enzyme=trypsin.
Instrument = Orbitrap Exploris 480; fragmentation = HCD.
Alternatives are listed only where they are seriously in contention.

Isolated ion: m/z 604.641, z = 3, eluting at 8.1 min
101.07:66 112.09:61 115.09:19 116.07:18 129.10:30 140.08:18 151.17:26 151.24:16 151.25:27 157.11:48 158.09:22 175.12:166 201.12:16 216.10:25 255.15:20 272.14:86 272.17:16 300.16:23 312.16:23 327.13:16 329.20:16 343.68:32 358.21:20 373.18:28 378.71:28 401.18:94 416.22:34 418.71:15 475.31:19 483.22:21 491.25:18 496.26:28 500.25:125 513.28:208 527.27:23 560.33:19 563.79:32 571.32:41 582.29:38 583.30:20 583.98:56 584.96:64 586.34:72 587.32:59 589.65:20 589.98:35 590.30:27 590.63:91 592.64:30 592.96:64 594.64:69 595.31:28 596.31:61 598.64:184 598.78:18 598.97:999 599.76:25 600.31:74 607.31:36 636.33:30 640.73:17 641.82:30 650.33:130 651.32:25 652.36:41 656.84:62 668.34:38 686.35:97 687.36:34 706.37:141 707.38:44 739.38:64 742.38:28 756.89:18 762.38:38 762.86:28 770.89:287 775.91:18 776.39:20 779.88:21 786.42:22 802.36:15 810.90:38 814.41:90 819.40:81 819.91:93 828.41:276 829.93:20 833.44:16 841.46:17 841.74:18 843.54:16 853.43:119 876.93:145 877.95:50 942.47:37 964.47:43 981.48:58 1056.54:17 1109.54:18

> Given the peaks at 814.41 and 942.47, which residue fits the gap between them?
A residue mass of 128.06, that of glutamine (Q), matches the observed gap of 128.06.

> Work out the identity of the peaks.
101.07 imm(Q), 112.09 imm(R-NH3), 157.11 y1-H2O, 158.09 y1-NH3, 175.12 y1, 216.10 internal SQ, 255.15 y2-NH3, 272.14 b2, 272.17 y2, 300.16 b5 2+, 312.16 y3-NH3, 329.20 y3, 343.68 b6 2+, 373.18 a3, 378.71 y7 2+, 401.18 b3, 416.22 y4, 483.22 b4-NH3, 491.25 y9-NH3 2+, 496.26 y5-NH3, 500.25 b4, 513.28 y5, 563.79 y10 2+, 582.29 b5-NH3, 598.64 prec-H2O 3+, 598.78 y11-NH3 2+, 598.97 prec-NH3 3+, 607.31 y11 2+, 641.82 b11-NH3 2+, 650.33 b11 2+, 652.36 y6-NH3, 656.84 y12 2+, 668.34 b6-H2O, 686.35 b6, 706.37 y13 2+, 739.38 y7-NH3, 742.38 b13 2+, 762.38 y14-NH3 2+, 814.41 b7, 819.40 b15 2+, 819.91 b15 2+ isotope, 828.41 y15 2+, 853.43 y8-NH3, 942.47 b8, 981.48 y9-NH3, 1109.54 y10-NH3

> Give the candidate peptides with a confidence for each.
RDEVVSQQNSRPSGPR
Estimated confidence: 0.99
Other candidates: -

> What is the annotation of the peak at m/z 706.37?
m/z 706.37 = y13 2+; the last 13 residues (VVSQQNSRPSGPR), charge 2+.